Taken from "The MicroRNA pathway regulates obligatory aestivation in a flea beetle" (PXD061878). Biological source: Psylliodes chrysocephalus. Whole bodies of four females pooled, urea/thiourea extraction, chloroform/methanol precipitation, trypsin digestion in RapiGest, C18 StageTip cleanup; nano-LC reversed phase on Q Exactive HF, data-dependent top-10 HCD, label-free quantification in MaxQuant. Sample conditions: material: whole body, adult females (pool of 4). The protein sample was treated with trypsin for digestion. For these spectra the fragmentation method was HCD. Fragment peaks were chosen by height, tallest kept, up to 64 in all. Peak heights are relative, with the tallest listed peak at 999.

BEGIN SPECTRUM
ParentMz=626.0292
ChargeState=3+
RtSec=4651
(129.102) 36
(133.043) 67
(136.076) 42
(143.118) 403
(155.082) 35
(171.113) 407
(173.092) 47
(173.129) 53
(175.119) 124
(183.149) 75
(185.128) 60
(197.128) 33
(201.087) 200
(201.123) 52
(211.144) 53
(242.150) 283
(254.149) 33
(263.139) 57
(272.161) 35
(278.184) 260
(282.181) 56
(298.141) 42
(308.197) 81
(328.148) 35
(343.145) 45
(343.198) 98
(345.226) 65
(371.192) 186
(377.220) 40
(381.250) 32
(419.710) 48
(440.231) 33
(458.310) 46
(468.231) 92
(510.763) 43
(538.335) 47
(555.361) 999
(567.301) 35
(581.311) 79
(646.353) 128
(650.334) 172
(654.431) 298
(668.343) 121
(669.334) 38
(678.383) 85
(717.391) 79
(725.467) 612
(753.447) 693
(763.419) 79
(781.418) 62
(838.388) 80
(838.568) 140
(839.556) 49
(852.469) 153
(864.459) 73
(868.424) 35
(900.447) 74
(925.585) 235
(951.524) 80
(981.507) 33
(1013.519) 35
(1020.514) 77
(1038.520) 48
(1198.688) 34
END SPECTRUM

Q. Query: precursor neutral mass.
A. 1875.066 Da, from (m/z − 1.00728) × 3.

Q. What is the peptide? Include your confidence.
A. AVAEPPLC(+57.02)LSIAVPLAVR
Estimated confidence: 0.99
Close rivals: none

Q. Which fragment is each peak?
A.
immonium C(cam) 133.043
a_2 143.118
b_2 171.113
int AE-CO 173.092
int LS-CO 173.129
y_1 175.119
int IA 185.128
int VP 197.128
int AE 201.087
int LS 201.123
b_3 242.150
int SIA-H2O 254.149
int SIA 272.161
y_5++ 278.184
int PLA 282.181
int AEP 298.141
int PPL 308.197
a_4 343.198
y_3 345.226
b_4 371.192
y_4 458.310
int PPLC(+57.02) 468.231
y_5-NH3 538.335
y_5 555.361
int PPLC(+57.02)L 581.311
y_6 654.431
int PPLC(+57.02)LS 668.343
b_7 678.383
y_7 725.467
y_14++ 753.447
y_9 925.585
b_10-H2O 1020.514
b_10 1038.520
y_11 1198.688
Probably mixed in: LPGISETAMIFAGVDVTR (3+), giving b_2 211.144, b_4 381.250, y_6 646.353, y_7 717.391, y_8 864.459, b_9 900.447